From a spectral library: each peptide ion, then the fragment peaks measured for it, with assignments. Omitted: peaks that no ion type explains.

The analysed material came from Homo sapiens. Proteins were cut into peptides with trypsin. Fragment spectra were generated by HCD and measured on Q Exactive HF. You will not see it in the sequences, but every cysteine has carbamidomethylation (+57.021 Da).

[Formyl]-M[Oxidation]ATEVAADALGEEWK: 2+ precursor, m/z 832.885
129.1029 66 y1-H2O
130.0868 29 y1-NH3
147.1134 54 y1
159.0935 46 immonium W
176.0385 21 b1
247.0757 34 b2
330.1079 85 b3-H2O
333.1998 34 y2
348.1192 33 b3
444.2218 27 y3-H2O
459.1522 100 b4-H2O
462.2401 28 y3
477.1633 46 b4
576.2363 44 b5
591.2914 22 y4
630.2983 18 y5-H2O
647.2744 34 b6
648.3082 77 y5
761.4006 46 y6
815.4128 48 y7-NH3
947.4380 37 y8
1018.4929 58 y9
1089.5330 73 y10
1188.6042 32 y11
Chance of being right: 90%

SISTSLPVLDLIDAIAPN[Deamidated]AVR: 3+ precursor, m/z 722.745
173.1300 65 a2
175.1217 77 y1
201.1245 62 b2
345.2269 32 y3
371.2003 22 b4-H2O
460.2566 25 y4
557.3128 98 y5
628.3463 100 y6
686.3607 28 b7
741.4225 48 y7
812.4547 33 y8
927.4926 83 y9
Chance of being right: 98%